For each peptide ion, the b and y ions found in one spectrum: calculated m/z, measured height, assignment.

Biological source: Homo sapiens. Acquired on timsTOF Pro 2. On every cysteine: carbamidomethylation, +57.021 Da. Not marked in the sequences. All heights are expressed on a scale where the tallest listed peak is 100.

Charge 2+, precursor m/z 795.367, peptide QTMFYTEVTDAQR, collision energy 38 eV
374.215 [49.5] [y_3]
590.289 [72.0] [y_5]
689.358 [65.4] [y_6]
818.400 [100.0] [y_7]
919.448 [67.3] [y_8]
1082.511 [40.2] [y_9]
1287.556 [59.8] [b_11]
1360.620 [53.3] [y_11]
1461.668 [8.4] [y_12]

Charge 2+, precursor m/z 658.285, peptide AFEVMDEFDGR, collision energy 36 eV
219.113 [100.0] [b_2]
232.140 [93.8] [y_2]
347.167 [94.7] [y_3]
348.155 [96.5] [b_3]
447.224 [73.4] [b_4]
494.236 [55.8] [y_4]
623.278 [72.6] [y_5]
738.305 [84.1] [y_6]
869.346 [56.6] [y_7]
968.414 [46.9] [y_8]
969.402 [60.2] [b_8]
1097.457 [38.9] [y_9]

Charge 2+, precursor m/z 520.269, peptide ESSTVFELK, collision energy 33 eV
260.197 [75.6] [y_2]
304.114 [5.2] [b_3]
389.239 [26.8] [y_3]
504.230 [27.2] [b_5]
536.308 [100.0] [y_4]
635.376 [60.5] [y_5]
651.298 [34.3] [b_6]
736.424 [14.6] [y_6]
823.456 [23.0] [y_7]
910.488 [56.8] [y_8]

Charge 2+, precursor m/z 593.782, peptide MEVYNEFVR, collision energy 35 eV
261.090 [51.7] [b_2]
274.187 [100.0] [y_2]
360.159 [26.7] [b_3]
421.256 [53.5] [y_3]
550.298 [53.5] [y_4]
637.265 [62.1] [b_5]
664.341 [56.1] [y_5]
766.308 [90.5] [b_6]
827.405 [65.5] [y_6]
913.376 [62.1] [b_7]
926.473 [43.1] [y_7]
1055.516 [93.9] [y_8]

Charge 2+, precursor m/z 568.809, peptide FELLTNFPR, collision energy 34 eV
277.118 [53.0] [b_2]
533.283 [31.9] [y_4]
634.331 [100.0] [y_5]
747.415 [60.5] [y_6]
860.499 [29.2] [y_7]
989.541 [34.1] [y_8]

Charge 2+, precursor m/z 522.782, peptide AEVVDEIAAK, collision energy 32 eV
201.087 [61.8] [b_2]
289.187 [40.3] [y_3]
300.155 [61.1] [b_3]
402.271 [48.6] [y_4]
531.314 [28.5] [y_5]
646.341 [100.0] [y_6]
745.409 [32.6] [y_7]
844.477 [39.6] [y_8]
973.520 [27.1] [y_9]

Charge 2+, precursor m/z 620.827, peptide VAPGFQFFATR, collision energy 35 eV
276.167 [30.1] [y_2]
347.204 [44.8] [y_3]
494.272 [61.9] [y_4]
641.341 [100.0] [y_5]
769.399 [26.5] [y_6]
916.468 [72.7] [y_7]
973.489 [60.1] [y_8]
1070.542 [25.6] [y_9]
1141.579 [47.5] [y_10]

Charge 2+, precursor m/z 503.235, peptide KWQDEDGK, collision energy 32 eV
315.182 [100.0] [b_2]
319.161 [67.3] [y_3]
443.240 [53.3] [b_3]
448.204 [49.5] [y_4]
558.267 [58.0] [b_4]
563.231 [58.0] [y_5]
691.289 [23.4] [y_6]
802.337 [69.1] [b_6]
859.358 [20.6] [b_7]
877.369 [21.5] [y_7]

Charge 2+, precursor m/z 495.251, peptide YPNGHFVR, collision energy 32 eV
261.123 [47.6] [b_2]
274.187 [51.7] [y_2]
421.256 [100.0] [y_3]
558.315 [27.9] [y_4]
615.336 [56.4] [y_5]
729.379 [46.3] [y_6]
826.432 [49.7] [y_7]

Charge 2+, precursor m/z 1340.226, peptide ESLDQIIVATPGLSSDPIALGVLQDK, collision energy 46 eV
390.198 [98.9] [y_3]
686.336 [63.3] [b_6]
772.456 [44.4] [y_7]
799.420 [62.2] [b_7]
843.493 [100.0] [y_8]
898.488 [53.3] [b_8]
969.525 [30.0] [b_9]
1070.573 [52.2] [b_10]
1337.731 [45.6] [b_13]
1342.721 [37.8] [y_13]
1609.880 [57.8] [y_16]

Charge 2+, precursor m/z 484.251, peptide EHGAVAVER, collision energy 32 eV
267.109 [83.3] [b_2]
304.162 [54.9] [y_2]
395.167 [22.5] [b_4]
474.267 [51.0] [y_4]
494.236 [34.3] [b_5]
573.336 [56.9] [y_5]
644.373 [19.6] [y_6]
664.341 [59.8] [b_7]
701.394 [41.2] [y_7]
793.384 [17.7] [b_8]
838.453 [100.0] [y_8]

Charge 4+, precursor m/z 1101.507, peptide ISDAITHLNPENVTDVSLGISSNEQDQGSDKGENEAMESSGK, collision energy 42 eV
387.187 [23.7] [b_4]
483.256 [51.6] [b_9++]
500.271 [95.7] [b_5]
507.241 [29.0] [y_5]
702.859 [100.0] [b_13++]
709.319 [43.0] [y_7]
753.383 [95.7] [b_14++]
810.897 [66.7] [b_15++]
860.431 [86.0] [b_16++]
948.897 [74.2] [y_18++]
965.505 [66.7] [b_9]
1045.542 [59.1] [b_20++]
1089.058 [30.1] [b_21++]
1113.956 [80.7] [y_21++]
1157.472 [64.5] [y_22++]
1214.014 [55.9] [y_23++]
1242.525 [68.8] [y_24++]
1342.583 [69.9] [y_26++]
1381.590 [26.9] [y_13]
1449.631 [55.9] [y_28++]
1653.702 [44.1] [y_16]

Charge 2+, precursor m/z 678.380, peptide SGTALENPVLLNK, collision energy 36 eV
246.108 [86.4] [b_3]
317.146 [84.5] [b_4]
374.240 [100.0] [y_3]
430.230 [56.3] [b_5]
487.324 [30.9] [y_4]
673.315 [58.2] [b_7]
683.445 [50.0] [y_6]
770.368 [33.6] [b_8]
797.488 [51.8] [y_7]
926.531 [60.9] [y_8]
1039.615 [38.2] [y_9]
1211.699 [41.8] [y_11]

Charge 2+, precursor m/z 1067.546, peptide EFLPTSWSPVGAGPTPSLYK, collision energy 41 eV
310.176 [50.0] [y_2]
390.202 [41.4] [b_3]
588.303 [56.7] [b_5]
607.345 [100.0] [y_5]
675.335 [52.9] [b_6]
708.393 [63.5] [y_6]
862.467 [21.2] [y_8]
933.504 [66.4] [y_9]
948.446 [47.1] [b_8]
1089.594 [42.3] [y_11]
1186.647 [47.1] [y_12]
1273.679 [26.0] [y_13]